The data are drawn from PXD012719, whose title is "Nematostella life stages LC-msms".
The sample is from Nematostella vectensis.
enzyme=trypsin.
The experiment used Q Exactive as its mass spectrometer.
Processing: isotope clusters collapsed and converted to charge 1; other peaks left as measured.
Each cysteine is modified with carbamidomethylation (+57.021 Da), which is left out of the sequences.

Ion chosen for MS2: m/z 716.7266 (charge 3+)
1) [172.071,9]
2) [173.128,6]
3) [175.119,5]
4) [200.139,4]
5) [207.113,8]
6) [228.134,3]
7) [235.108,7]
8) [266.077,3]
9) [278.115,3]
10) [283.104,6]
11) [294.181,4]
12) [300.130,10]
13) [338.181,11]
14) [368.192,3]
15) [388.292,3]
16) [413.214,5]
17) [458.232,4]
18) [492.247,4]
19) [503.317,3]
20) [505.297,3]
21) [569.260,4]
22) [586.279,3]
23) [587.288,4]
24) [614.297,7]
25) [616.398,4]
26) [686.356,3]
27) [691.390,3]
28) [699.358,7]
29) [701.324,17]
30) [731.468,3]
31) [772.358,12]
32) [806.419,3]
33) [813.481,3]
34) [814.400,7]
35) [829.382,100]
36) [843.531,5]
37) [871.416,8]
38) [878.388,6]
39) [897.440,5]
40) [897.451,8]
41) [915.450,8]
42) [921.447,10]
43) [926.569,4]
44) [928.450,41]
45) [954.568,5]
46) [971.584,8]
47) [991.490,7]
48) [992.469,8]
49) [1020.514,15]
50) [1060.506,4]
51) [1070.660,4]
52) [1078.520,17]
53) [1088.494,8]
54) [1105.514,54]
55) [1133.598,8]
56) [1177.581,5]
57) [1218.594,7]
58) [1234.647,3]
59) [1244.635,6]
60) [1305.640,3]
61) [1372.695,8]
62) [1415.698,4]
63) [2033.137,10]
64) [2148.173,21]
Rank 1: DTRPTSGVTYVQQVIDKLK
Probability correct: 99%
Competing matches: -
Mods: none; Molecular formula: C94H158N26O31; Intensity explained: 20%; Backbone bonds with an ion: 9 of 18; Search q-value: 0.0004; Organism: Nematostella vectensis
Assigned peaks:
| m/z | ion |
|---|---|
| 388.292 | y(3) |
| 458.232 | b(9) 2+ |
| 503.317 | y(4) |
| 616.398 | y(5) |
| 814.400 | b(8) |
| 843.531 | y(7) |
| 897.440 | b(9)-H2O |
| 915.450 | b(9) |
| 954.568 | y(8)-NH3 |
| 971.584 | y(8) |
| 1060.506 | b(10)-H2O |
| 1070.660 | y(9) |
| 1078.520 | b(10) |
| 1177.581 | b(11) |
| 1305.640 | b(12) |
| 1415.698 | b(13)-H2O |
| 2033.137 | y(18) |
| 2148.173 | p |